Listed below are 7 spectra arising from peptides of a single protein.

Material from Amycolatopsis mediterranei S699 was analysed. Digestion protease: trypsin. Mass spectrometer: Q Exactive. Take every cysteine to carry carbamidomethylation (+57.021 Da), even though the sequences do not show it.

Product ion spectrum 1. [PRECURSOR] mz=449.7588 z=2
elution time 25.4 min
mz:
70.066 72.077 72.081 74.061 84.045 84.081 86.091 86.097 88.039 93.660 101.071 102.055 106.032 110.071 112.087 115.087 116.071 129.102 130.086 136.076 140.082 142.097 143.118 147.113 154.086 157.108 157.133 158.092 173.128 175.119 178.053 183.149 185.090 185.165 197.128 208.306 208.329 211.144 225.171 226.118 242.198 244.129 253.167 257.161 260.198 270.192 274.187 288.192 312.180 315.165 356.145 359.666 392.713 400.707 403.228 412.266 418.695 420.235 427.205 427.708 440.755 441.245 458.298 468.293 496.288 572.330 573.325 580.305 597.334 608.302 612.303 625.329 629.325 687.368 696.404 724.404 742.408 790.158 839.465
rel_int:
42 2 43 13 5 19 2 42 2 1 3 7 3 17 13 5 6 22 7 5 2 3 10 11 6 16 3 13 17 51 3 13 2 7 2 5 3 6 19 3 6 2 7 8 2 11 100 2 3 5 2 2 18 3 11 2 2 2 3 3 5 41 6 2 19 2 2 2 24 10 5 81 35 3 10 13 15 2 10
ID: RLPEEVR - 0.99
Labelled peaks: 70.066 [imm(P)]; 72.081 [imm(V)]; 84.045 [imm(E-H2O)]; 86.097 [imm(L/I)]; 102.055 [imm(E)]; 112.087 [imm(R-NH3)]; 157.108 [y1-H2O]; 158.092 [y1-NH3]; 175.119 [y1]; 183.149 [internal LP-CO]; 211.144 [internal LP]; 242.198 [a2]; 253.167 [b2-NH3]; 257.161 [y2-NH3]; 270.192 [b2]; 274.187 [y2]; 315.165 [y5 2+]; 356.145 [internal PEE]; 403.228 [y3]; 440.755 [p-H2O 2+]; 441.245 [p-NH3 2+]; 468.293 [a4]; 496.288 [b4]; 597.334 [a5]; 608.302 [b5-NH3]; 612.303 [y5-NH3]; 625.329 [b5]; 629.325 [y5]; 696.404 [a6]; 724.404 [b6]; 742.408 [y6]

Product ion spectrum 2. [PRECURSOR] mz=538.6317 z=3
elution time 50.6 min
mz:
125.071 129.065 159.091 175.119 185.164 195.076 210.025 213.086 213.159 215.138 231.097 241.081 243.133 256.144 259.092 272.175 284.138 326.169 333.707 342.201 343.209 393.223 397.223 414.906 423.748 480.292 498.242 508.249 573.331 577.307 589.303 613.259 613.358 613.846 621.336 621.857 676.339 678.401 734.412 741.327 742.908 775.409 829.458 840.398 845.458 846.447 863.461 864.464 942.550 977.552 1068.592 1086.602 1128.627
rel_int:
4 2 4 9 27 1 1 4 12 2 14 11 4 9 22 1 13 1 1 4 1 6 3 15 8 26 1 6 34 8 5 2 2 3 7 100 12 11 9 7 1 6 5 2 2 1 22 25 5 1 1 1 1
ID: EEIPWILRPGFTR - 0.99
Labelled peaks: 159.091 [imm(W)]; 175.119 [y1]; 215.138 [internal EI-CO]; 231.097 [a2]; 241.081 [b2-H2O]; 243.133 [internal EI]; 256.144 [internal PW-CO]; 259.092 [b2]; 284.138 [internal PW]; 397.223 [internal IPW]; 414.906 [y10 3+]; 423.748 [y7 2+]; 480.292 [y8 2+]; 573.331 [y9 2+]; 577.307 [y5]; 621.857 [y10 2+]; 678.401 [y11 2+]; 734.412 [y12-NH3 2+]; 829.458 [y7-NH3]; 863.461 [b7-H2O]; 942.550 [y8-NH3]; 1128.627 [y9-NH3]
Further peaks fit a co-eluting peptide: VIELIDAFR, 2+, precursor 538.31. Ions: 213.159 [b2]; 342.201 [b3]; 393.223 [y3]; 508.249 [y4]; 621.336 [y5]

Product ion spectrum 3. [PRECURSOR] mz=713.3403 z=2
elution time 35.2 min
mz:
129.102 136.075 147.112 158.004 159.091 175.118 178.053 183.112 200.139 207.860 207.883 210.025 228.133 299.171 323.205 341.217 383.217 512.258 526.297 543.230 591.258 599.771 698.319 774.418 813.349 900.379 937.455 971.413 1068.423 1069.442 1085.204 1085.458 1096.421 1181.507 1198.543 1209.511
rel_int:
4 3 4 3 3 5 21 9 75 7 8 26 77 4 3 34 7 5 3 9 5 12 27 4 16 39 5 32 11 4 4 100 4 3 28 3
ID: NLINASDGEEHAR - 0.99
Labelled peaks: 175.118 [y1]; 200.139 [a2]; 228.133 [b2]; 299.171 [internal INA]; 323.205 [b3-H2O]; 341.217 [b3]; 383.217 [y3]; 512.258 [y4]; 526.297 [b5]; 543.230 [y10 2+]; 591.258 [y11-NH3 2+]; 599.771 [y11 2+]; 698.319 [y6]; 813.349 [y7]; 900.379 [y8]; 971.413 [y9]; 1068.423 [y10-NH3]; 1085.458 [y10]; 1181.507 [y11-NH3]; 1198.543 [y11]

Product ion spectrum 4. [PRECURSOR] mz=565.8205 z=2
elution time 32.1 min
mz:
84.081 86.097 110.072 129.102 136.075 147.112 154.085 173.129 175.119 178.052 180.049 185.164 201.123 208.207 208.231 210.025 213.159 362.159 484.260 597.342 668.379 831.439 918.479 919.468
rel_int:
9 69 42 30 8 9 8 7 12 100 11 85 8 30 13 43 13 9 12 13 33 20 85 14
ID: LVSYALTAHR - 0.99
Labelled peaks: 86.097 [imm(L/I)]; 110.072 [imm(H)]; 136.075 [imm(Y)]; 175.119 [y1]; 185.164 [a2]; 213.159 [b2]; 484.260 [y4]; 597.342 [y5]; 668.379 [y6]; 831.439 [y7]; 918.479 [y8]

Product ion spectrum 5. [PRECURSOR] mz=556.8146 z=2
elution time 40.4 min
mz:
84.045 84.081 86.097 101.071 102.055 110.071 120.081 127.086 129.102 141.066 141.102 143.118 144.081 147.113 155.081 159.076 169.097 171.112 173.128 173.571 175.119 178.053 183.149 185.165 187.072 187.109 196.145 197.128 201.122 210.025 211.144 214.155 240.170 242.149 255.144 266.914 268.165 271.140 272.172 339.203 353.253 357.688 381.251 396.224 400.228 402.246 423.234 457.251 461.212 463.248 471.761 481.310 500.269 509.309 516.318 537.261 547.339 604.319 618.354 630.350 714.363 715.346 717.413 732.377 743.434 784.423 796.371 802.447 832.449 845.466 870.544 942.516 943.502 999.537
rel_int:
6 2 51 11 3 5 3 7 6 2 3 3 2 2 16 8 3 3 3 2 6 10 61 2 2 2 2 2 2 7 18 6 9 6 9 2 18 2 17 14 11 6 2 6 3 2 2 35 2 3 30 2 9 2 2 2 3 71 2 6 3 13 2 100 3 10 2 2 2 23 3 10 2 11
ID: LGPIQFGQPR - 0.99
Labelled peaks: 84.045 [imm(Q-NH3)]; 86.097 [imm(L/I)]; 101.071 [imm(Q)]; 120.081 [imm(F)]; 127.086 [internal GP-CO]; 143.118 [a2]; 155.081 [internal GP]; 171.112 [b2]; 175.119 [y1]; 183.149 [internal PI-CO]; 211.144 [internal PI]; 214.155 [internal IQ-CO]; 240.170 [a3]; 242.149 [internal IQ]; 255.144 [y2-NH3]; 268.165 [b3]; 272.172 [y2]; 339.203 [internal PIQ]; 353.253 [a4]; 381.251 [b4]; 396.224 [internal GPIQ]; 400.228 [y3]; 423.234 [y7 2+]; 457.251 [y4]; 461.212 [internal QFGQ]; 463.248 [y8-NH3 2+]; 471.761 [y8 2+]; 481.310 [a5]; 500.269 [y9 2+]; 509.309 [b5]; 604.319 [y5]; 715.346 [y6-NH3]; 732.377 [y6]; 845.466 [y7]; 942.516 [y8]; 999.537 [y9]

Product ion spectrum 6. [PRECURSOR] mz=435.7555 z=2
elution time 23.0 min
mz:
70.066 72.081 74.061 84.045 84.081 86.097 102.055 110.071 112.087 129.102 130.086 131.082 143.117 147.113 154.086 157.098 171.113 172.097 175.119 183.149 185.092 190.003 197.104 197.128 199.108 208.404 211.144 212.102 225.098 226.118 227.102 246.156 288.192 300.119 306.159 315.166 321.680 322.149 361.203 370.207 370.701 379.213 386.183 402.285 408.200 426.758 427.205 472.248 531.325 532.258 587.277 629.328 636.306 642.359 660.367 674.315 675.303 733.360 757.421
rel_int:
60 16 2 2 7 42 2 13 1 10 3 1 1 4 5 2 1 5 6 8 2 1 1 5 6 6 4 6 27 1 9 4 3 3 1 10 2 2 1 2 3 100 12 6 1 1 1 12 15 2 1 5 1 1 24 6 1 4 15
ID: LPEEVRK - 0.98
Labelled peaks: 70.066 [imm(P)]; 72.081 [imm(V)]; 84.045 [imm(E-H2O)]; 84.081 [imm(K-NH3)]; 86.097 [imm(L/I)]; 102.055 [imm(E)]; 112.087 [imm(R-NH3)]; 129.102 [y1-H2O]; 130.086 [y1-NH3]; 147.113 [y1]; 183.149 [a2]; 199.108 [internal PE-CO]; 211.144 [b2]; 227.102 [internal PE]; 321.680 [y5-H2O 2+]; 370.207 [y6-H2O 2+]; 370.701 [y6-NH3 2+]; 379.213 [y6 2+]; 402.285 [y3]; 531.325 [y4]; 642.359 [y5-H2O]; 660.367 [y5]; 757.421 [y6]

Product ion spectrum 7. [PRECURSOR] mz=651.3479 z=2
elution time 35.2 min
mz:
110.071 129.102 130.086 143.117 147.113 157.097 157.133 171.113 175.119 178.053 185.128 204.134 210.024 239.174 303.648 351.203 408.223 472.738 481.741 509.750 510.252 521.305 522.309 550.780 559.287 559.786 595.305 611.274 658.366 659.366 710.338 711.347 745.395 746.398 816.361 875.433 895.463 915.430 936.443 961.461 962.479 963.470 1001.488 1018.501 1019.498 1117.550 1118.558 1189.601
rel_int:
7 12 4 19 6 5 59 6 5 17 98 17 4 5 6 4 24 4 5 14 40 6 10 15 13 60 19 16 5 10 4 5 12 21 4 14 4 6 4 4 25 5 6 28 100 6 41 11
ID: LAVGSESHLGFGK - 0.99
Labelled peaks: 110.071 [imm(H)]; 129.102 [y1-H2O]; 130.086 [y1-NH3]; 143.117 [internal AV-CO]; 147.113 [y1]; 157.097 [internal VG]; 157.133 [a2]; 171.113 [internal AV]; 185.128 [b2]; 204.134 [y2]; 351.203 [y3]; 408.223 [y4]; 509.750 [y10 2+]; 521.305 [y5]; 550.780 [y11-NH3 2+]; 559.287 [y11 2+]; 658.366 [y6]; 745.395 [y7]; 961.461 [y9]; 1018.501 [y10]; 1117.550 [y11]

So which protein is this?
Cytochrome P450 (RAM_03255, A0A9R0NR85).

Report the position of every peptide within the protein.
NLINASDGEEHAR (98-110), LVSYALTAHR (114-123), RLPEEVR (195-201), LPEEVRK (196-202), LGPIQFGQPR (295-304), LAVGSESHLGFGK (348-360), EEIPWILRPGFTR (396-408).

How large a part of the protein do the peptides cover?
The sequence coverage is 67 of 421 residues, equal to 16%.